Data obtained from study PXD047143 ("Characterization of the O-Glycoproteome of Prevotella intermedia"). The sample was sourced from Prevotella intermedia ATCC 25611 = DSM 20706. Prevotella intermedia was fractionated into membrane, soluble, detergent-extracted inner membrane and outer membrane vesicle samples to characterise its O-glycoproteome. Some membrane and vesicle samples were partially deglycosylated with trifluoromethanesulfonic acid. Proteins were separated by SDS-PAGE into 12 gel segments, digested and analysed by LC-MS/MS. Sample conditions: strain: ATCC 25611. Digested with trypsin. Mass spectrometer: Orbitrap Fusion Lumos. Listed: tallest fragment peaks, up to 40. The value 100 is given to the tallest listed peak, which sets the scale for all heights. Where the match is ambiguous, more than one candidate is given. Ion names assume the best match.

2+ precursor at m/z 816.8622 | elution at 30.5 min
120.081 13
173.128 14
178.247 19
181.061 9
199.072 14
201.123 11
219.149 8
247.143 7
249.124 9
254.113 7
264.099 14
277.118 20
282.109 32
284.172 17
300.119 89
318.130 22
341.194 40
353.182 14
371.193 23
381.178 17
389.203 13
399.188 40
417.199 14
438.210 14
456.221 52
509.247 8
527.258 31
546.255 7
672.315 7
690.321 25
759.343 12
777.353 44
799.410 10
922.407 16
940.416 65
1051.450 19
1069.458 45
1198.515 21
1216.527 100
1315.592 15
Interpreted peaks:
mz,ion
120.081,imm. F
173.128,internal TV-CO
199.072,b2-H2O
201.123,internal TV
219.149,internal VF-CO
247.143,internal VF
249.124,internal FE-CO
277.118,internal FE
284.172,y2
300.119,b3-H2O
318.130,b3
341.194,y3
389.203,a4
399.188,b4-H2O
417.199,b4
438.210,y4-H2O
456.221,y4
527.258,y5
546.255,b5-H2O
690.321,y6
759.343,y7-H2O
777.353,y7
922.407,y8-H2O
940.416,y8
1051.450,y9-H2O
1069.458,y9
1198.515,y10-H2O
1216.527,y10
1315.592,y11
Possible sequences:
1) ESTVFEYSYAN(+0.98)GHK, 0.99
Elemental formula: C73H101N17O26
Precursor error: -0.3 ppm
Order taken from the database: E1-T3, H13-K14